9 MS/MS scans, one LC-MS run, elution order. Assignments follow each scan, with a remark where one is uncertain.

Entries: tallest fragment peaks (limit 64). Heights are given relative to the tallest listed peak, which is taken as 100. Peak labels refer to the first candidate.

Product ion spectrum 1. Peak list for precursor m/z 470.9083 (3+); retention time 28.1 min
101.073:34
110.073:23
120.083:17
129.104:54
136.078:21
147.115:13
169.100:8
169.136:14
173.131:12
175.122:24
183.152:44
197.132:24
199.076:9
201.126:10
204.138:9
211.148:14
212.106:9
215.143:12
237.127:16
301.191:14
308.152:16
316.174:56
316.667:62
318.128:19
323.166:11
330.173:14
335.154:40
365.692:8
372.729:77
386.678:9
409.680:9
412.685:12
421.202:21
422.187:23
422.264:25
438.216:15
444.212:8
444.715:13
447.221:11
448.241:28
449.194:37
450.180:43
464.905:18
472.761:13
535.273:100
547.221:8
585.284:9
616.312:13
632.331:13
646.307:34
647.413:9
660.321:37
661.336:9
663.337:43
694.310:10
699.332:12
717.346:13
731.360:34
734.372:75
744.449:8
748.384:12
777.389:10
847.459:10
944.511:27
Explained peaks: y1 +R at 175.12 | y2 +C[Carbamidomethyl] at 335.15 | y3 +I at 448.24 | y4 +S at 535.27 | y5 +Q at 663.34 | y6 +A at 734.37 | y7 +I at 847.46 | y8 +P at 944.51 | y8++ at 472.76 | b7 at 748.38 | y2-NH3 at 318.13 | y5-NH3 at 646.31 | y5-H2O++ at 323.17 | y6-NH3 at 717.35 | b2-NH3 at 199.08 | b4-H2O at 449.19 | b4-NH3 at 450.18 | b6-NH3 at 660.32 | b6-H2O++ at 330.17 | b7-NH3 at 731.36 | b7-H2O++ at 365.69 | a1 at 101.07 | parent-H2O+++ at 464.91 | SI-CO internal at 173.13 | PI-CO internal at 183.15 | SI internal at 201.13 | PI internal at 211.15 | immonium H at 110.07
Peptide candidates: {"QSNHPIAQSIC[Carbamidomethyl]R": "very high"}
Formula: C57H95N21O19S
Share of listed intensity explained: 54%
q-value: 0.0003
Measured neutral mass: 1409.703 Da
Stretches of unproven order: Q1-H4

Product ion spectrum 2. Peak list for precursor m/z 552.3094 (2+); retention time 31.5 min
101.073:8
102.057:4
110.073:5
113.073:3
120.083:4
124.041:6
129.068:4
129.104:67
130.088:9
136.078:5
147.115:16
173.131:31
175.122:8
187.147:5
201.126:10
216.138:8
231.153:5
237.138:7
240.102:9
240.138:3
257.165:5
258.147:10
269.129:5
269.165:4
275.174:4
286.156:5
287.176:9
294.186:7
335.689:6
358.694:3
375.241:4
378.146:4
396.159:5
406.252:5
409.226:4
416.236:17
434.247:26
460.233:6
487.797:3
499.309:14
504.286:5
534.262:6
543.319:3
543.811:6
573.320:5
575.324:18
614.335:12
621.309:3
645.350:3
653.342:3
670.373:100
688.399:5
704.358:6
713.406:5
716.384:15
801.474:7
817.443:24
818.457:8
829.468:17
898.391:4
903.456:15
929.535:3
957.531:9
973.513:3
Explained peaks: y1 +R at 175.12 | y5 at 460.23 | y6 +L at 573.32 | y7 +P at 670.37 | y7++ at 335.69 | y8 +F at 817.44 | y8++ at 409.23 | b3 +ASK at 287.18 | b4 +F at 434.25 | y7-NH3 at 653.34 | b3-H2O at 269.17 | b4-H2O at 416.24 | a4 at 406.25 | immonium F at 120.08
Peptide candidates: {"ASKFPLGGNGR": "very high"}
Formula: C48H78N16O14
Share of listed intensity explained: 34%
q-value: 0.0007
Measured neutral mass: 1102.604 Da
Stretches of unproven order: A1-K3, G7-G10

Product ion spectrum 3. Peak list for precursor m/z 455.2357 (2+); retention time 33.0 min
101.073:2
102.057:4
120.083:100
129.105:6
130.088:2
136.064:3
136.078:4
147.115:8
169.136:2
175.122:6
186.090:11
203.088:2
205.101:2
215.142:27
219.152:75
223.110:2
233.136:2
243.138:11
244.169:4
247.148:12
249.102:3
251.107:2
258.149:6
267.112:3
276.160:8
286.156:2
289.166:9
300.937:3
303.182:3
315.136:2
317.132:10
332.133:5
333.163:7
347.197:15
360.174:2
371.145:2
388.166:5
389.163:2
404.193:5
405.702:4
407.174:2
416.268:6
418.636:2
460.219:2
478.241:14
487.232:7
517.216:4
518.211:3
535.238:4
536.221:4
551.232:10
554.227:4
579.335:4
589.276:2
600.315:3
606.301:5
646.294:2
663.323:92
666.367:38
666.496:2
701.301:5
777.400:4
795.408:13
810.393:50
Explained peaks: y1 +K at 147.12 | y2 +E at 276.16 | y3 +A at 347.20 | y4 +M at 478.24 | y5 +Q at 606.30 | y6 +G at 663.32 | y7 +F at 810.39 | y7++ at 405.70 | b2 +VF at 247.15 | y1-H2O at 129.11 | y1-NH3 at 130.09 | y2-H2O at 258.15 | y5-NH3 at 589.28 | y6-NH3 at 646.29 | b3-H2O at 286.16 | a2 at 219.15 | GQ internal at 186.09 | MA internal at 203.09 | FG internal at 205.10 | GQM internal at 317.13 | MAE internal at 332.13 | FGQ internal at 333.16 | immonium Q at 101.07 | immonium E at 102.06 | immonium F at 120.08
Peptide candidates: {"VFGQMAEK": "very high"}
Formula: C40H64N10O12S
Share of listed intensity explained: 67%
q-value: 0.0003
Measured neutral mass: 908.457 Da
Stretches of unproven order: none

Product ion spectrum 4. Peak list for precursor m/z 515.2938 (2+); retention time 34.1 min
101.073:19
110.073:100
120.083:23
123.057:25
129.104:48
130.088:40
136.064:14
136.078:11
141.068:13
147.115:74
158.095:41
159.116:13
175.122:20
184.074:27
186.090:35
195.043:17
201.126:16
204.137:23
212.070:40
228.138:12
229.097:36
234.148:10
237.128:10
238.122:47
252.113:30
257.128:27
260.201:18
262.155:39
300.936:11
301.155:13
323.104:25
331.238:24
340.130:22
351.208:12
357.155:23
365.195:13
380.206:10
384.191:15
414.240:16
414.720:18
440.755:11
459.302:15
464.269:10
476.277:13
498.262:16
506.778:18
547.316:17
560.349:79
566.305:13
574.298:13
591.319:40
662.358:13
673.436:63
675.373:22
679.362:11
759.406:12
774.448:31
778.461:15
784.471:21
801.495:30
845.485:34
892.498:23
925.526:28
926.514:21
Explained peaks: y1 +K at 147.12 | y2 +I at 260.20 | y3 +A at 331.24 | y4 +Q at 459.30 | y5 +T at 560.35 | y6 +L at 673.44 | y7 +Q at 801.50 | b2 +NN at 229.10 | b3 +Q at 357.16 | y1-H2O at 129.10 | y1-NH3 at 130.09 | y7-NH3 at 784.47 | b2-NH3 at 212.07 | b3-NH3 at 340.13 | parent-NH3++ at 506.78 | TQA internal at 301.16 | LTQA internal at 414.24 | immonium Q at 101.07
Peptide candidates: {"NNQLTQAIK": "very high"}
Formula: C43H76N14O15
Share of listed intensity explained: 38%
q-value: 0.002
Measured neutral mass: 1028.573 Da
Stretches of unproven order: none

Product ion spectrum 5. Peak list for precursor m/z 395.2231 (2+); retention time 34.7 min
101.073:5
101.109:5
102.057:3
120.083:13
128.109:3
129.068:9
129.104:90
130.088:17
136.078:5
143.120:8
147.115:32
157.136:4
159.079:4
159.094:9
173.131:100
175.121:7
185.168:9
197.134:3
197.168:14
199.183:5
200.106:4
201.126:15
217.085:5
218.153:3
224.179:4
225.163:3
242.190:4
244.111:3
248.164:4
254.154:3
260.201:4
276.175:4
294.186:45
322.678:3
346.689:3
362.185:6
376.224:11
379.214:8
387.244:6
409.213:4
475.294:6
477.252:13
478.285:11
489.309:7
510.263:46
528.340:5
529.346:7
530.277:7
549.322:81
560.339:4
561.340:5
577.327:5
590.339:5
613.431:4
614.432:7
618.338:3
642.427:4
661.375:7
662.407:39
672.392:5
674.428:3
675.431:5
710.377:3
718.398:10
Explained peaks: y1 +K at 147.12 | y4 +SGW at 477.25 | y5 +I at 590.34 | y6 +A at 661.38 | y7 +G at 718.40 | b2 +AG at 129.07 | b3 +A at 200.11 | y1-H2O at 129.10 | y1-NH3 at 130.09 | y6-NH3++ at 322.68 | a2 at 101.07 | immonium K at 101.11 | immonium W at 159.09
Peptide candidates: {"AGAISGWK": "moderate", "AGWINTK": "very low"}
Measured neutral mass: 788.432 Da
Another precursor seems to contribute: KIAVFGR (2+, m/z 395.76): y1 at 175.12 | b2 at 242.19 | y3 at 379.21 | y4 at 478.29 | y5 at 549.32 | y6 at 662.41

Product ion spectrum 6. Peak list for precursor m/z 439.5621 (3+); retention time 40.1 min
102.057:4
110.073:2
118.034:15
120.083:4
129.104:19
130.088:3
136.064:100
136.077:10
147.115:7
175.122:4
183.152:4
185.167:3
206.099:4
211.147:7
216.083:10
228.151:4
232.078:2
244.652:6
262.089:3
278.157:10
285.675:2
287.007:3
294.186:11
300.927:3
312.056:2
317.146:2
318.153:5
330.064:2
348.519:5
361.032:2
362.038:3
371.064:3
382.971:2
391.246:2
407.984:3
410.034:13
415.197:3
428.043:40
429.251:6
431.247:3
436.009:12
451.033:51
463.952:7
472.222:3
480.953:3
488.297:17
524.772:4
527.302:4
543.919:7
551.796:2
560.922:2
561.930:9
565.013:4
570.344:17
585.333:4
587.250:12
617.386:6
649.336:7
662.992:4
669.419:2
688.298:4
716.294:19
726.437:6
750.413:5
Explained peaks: y1 +K at 147.12 | y2 +M at 278.16 | y3 +I at 391.25 | y4 +P at 488.30 | y4++ at 244.65 | b3 +REE at 415.20 | b4 +G at 472.22 | b5 +D at 587.25 | b6 +E at 716.29 | y1-H2O at 129.10 | y1-NH3 at 130.09 | a6 at 688.30 | immonium E at 102.06
Peptide candidates: {"REEGDELPIMK": "high"}
Formula: C55H93N15O20S
Share of listed intensity explained: 20%
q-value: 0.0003
Measured neutral mass: 1315.664 Da
Stretches of unproven order: R1-E3

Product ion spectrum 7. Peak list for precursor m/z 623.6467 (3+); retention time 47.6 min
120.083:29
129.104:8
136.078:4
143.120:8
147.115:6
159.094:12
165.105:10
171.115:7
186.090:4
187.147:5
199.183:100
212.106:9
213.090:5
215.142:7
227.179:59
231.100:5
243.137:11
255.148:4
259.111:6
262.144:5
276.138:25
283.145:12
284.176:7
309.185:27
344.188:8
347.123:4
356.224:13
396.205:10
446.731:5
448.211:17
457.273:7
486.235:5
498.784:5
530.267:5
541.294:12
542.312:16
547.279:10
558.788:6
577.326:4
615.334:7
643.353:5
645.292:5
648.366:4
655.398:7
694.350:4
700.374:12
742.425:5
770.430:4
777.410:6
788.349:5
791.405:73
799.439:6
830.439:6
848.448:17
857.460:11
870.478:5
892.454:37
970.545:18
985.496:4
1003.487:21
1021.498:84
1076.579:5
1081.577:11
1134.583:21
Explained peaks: y1 +K at 147.12 | y2 +H at 284.18 | y4 +SD at 486.24 | y6 +TL at 700.37 | y7 +V at 799.44 | y8 +A at 870.48 | y10 +PN at 1081.58 | y10++ at 541.29 | b2 +WC[Carbamidomethyl] at 347.12 | b7 at 788.35 | y1-H2O at 129.10 | immonium W at 159.09
Peptide candidates: {"WC[Carbamidomethyl]AAEGLPNAVTLSDHK": "high"}
Formula: C81H125N23O26S
Share of listed intensity explained: 11%
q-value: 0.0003
Measured neutral mass: 1867.918 Da
Stretches of unproven order: W1-C2, A3-L7, P8-N9, T12-L13, S14-D15
Another precursor seems to contribute: ILETPFVGEDK (2+, m/z 624.34): b2 at 227.18 | y2 at 262.14 | b3 at 356.22 | y4 at 448.21 | b4 at 457.27 | y5 at 547.28 | y6 at 694.35 | y7 at 791.41 | y8 at 892.45 | y9 at 1021.50 | y10 at 1134.58

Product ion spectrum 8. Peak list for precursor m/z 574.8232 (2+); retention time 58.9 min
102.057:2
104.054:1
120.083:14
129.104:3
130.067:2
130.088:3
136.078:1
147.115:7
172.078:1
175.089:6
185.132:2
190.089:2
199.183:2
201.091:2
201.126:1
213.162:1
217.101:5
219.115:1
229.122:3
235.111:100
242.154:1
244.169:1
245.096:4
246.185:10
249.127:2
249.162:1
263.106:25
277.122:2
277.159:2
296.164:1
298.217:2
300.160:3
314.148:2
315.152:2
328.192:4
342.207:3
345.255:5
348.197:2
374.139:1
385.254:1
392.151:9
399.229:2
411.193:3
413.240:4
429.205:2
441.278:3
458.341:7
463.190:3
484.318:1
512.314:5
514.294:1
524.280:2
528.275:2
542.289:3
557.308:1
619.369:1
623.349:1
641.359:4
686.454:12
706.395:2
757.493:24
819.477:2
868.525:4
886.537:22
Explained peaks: y1 +K at 147.12 | y2 +V at 246.19 | y3 +V at 345.26 | y4 +L at 458.34 | y6 +LD at 686.45 | y7 +A at 757.49 | y8 +E at 886.54 | b2 +DF at 263.11 | b3 +E at 392.15 | b4 +A at 463.19 | y1-H2O at 129.10 | y1-NH3 at 130.09 | y8-H2O at 868.53 | b2-H2O at 245.10 | b3-H2O at 374.14 | a2 at 235.11 | AL internal at 185.13 | EA internal at 201.09 | LD-CO internal at 201.13 | LV internal at 213.16 | LD internal at 229.12 | FE-CO internal at 249.13 | FE internal at 277.12 | ALD internal at 300.16 | DLV internal at 328.19 | LDL internal at 342.21 | EALD internal at 429.21 | LDLV internal at 441.28 | immonium E at 102.06 | immonium F at 120.08
Peptide candidates: {"DFEALDLVVK": "very high"}
Formula: C53H85N11O17
Share of listed intensity explained: 80%
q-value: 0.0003
Measured neutral mass: 1147.632 Da
Stretches of unproven order: D1-F2, L5-D6

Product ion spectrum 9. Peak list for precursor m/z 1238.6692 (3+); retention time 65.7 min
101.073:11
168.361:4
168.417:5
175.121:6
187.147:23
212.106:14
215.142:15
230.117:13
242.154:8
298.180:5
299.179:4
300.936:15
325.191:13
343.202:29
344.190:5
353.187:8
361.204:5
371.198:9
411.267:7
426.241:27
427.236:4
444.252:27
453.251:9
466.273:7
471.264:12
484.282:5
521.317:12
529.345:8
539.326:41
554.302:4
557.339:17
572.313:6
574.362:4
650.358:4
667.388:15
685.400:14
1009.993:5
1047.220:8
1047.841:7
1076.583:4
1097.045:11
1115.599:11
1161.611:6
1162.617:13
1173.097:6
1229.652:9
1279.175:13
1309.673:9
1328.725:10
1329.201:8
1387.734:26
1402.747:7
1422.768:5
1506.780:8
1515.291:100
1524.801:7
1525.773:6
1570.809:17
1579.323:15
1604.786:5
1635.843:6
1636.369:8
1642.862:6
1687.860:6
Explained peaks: y1 +R at 175.12 | y11 at 1076.58 | y14 +PDV at 1387.73 | y15 +H at 1524.80 | y16 +Y at 1687.86 | y21++ at 1115.60 | y22++ +D at 1173.10 | y23++ +I at 1229.65 | y24++ +V at 1279.18 | y25++ +V at 1328.73 | y28++ +PEF at 1515.29 | y29++ +Q at 1579.32 | b2 +TI at 215.14 | b3 +Q at 343.20 | b4 +T at 444.25 | b5 +L at 557.34 | b6 +Q at 685.40 | y15-H2O at 1506.78 | y29-NH3++ at 1570.81 | b3-H2O at 325.19 | b4-H2O at 426.24 | b5-H2O at 539.33 | b6-H2O at 667.39 | a2 at 187.15 | a5 at 529.35 | QT-H2O internal at 212.11 | QT internal at 230.12 | IQ internal at 242.15 | QTLQ internal at 471.26 | PEFVV internal at 572.31 | immonium Q at 101.07
Peptide candidates: {"TIQTLQPEFVVIDSIQTIYHPDVTSAAGSVTQVR": "high"}
Formula: C165H265N43O54
Share of listed intensity explained: 70%
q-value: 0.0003
Measured neutral mass: 3712.986 Da
Stretches of unproven order: T1-I2, P7-F9, S14-I18, P21-V23, T24-V33

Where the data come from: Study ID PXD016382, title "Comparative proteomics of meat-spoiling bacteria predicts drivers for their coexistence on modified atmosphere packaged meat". enzyme=trypsin. Mass spectrometer Q Exactive HF-X, fragmentation HCD.